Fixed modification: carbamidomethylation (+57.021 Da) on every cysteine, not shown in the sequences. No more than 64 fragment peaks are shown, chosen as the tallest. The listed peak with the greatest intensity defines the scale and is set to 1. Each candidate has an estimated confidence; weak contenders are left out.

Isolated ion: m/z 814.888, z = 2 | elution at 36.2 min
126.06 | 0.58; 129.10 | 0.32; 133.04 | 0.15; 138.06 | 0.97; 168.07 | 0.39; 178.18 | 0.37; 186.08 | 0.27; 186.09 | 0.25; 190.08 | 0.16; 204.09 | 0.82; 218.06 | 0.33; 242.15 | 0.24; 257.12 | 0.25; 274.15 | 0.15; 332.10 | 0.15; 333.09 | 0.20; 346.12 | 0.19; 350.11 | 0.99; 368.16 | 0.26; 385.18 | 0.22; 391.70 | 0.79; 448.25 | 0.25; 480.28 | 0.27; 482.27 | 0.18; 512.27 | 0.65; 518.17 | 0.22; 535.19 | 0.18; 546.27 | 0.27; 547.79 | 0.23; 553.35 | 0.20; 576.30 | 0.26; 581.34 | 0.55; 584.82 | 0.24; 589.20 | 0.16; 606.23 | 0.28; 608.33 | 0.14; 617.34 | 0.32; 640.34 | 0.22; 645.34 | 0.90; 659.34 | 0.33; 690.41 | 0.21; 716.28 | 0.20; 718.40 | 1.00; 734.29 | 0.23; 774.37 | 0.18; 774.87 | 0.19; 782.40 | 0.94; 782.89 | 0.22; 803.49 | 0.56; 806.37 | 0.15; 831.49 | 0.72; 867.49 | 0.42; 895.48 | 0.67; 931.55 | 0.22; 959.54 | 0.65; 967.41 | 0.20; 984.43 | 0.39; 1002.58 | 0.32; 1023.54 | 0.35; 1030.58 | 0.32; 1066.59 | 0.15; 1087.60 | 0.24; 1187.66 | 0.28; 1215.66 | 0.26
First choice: M[+15.9949]REIVHIQAGQCGN - 0.50; M[+15.9949]REIVHLQAGQCGN - 0.50
Neutral mass: 1627.761 Da
Peak labels (top candidate): 190.08 y2, 350.11 y3, 535.19 y5, 606.23 y6, 734.29 y7, 984.43 y9, 546.27 b4, 645.34 b5, 782.40 b6, 895.48 b7, 448.25 b7^2, 1023.54 b8, 512.27 b8^2, 547.79 b9^2, 576.30 b10^2, 640.34 b11^2, 332.10 y3-H2O, 333.09 y3-NH3, 518.17 y5-NH3, 589.20 y6-NH3, 967.41 y9-NH3, 482.27 b4-CH4SO, 581.34 b5-CH4SO, 718.40 b6-CH4SO, 831.49 b7-CH4SO, 959.54 b8-CH4SO, 1030.58 b9-CH4SO, 1087.60 b10-CH4SO, 1215.66 b11-CH4SO, 617.34 a5, 867.49 a7, 782.89 precursor-CH4SO^2, 806.37 precursor-NH3^2, 257.12 int(QAG), 346.12 int(GQC), 385.18 int(QAGQ), 133.04 immonium C(cam)

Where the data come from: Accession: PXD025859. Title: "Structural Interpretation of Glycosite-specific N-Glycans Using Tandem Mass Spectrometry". Proteins reduced (DTT), alkylated (iodoacetamide), trypsin digested twice, desalted on C18/HLB; intact glycopeptides enriched by Oasis MAX and/or ZIC-HILIC in different orders; some treated with exoglycosidases; LC-MS/MS on Orbitrap Fusion Lumos with stepped collision energy. Conditions of this sample: organism: Mus musculus; material: brain; treatment: hexosaminidase. The peptides come from proteins digested with trypsin. Fragmentation was carried out by HCD, with Orbitrap Fusion Lumos as the instrument.